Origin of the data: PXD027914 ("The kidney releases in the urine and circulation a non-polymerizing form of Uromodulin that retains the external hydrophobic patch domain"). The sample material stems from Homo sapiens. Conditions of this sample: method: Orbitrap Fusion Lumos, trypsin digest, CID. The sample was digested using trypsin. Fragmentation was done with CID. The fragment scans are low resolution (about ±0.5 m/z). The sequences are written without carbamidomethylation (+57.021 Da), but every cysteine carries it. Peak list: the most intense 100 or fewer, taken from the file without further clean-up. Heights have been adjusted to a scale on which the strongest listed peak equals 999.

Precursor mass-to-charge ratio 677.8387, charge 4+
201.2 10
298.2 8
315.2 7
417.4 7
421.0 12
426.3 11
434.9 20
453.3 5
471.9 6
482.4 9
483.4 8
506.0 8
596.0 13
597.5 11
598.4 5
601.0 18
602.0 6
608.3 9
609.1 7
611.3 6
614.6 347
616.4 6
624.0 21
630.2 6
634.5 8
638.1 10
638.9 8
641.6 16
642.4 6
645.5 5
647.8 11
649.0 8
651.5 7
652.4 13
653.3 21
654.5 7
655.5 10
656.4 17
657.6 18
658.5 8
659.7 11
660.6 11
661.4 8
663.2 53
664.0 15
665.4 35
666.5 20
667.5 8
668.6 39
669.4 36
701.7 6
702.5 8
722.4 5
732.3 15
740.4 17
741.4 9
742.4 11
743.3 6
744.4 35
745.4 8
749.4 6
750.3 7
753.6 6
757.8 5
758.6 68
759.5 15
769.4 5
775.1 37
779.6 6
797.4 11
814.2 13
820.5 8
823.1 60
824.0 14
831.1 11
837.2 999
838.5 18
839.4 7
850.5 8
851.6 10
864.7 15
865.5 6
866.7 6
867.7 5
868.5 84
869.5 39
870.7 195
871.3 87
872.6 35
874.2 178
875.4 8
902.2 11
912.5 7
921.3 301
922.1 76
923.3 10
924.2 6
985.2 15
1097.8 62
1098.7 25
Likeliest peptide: VTWKPQGAPVEWEEETVTN(+0.98)HTLR
ID confidence: strong, 90%
Molecular formula: C121H182N32O39
Precursor mass error: +0.6 ppm
Matched intensity: 62%
Backbone bonds with an ion: 8 of 22
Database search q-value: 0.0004
From protein: Neural cell adhesion molecule L1-like protein (CHL1, O00533)
Taxon: Homo sapiens
Annotated peaks:
| m/z | ion |
|---|---|
| 665.4 | y11(2+) |
| 758.6 | y12(2+) +W |
| 823.1 | y13(2+) +E |
| 872.6 | y14(2+) +V |
| 921.3 | y15(2+) +P |
| 614.6 | y15(3+) |
| 1097.8 | y19(2+) |
| 837.2 | y21(3+) +WK |
| 870.7 | y22(3+) +T |
| 868.5 | b8 |
| 869.5 | b8 iso1 |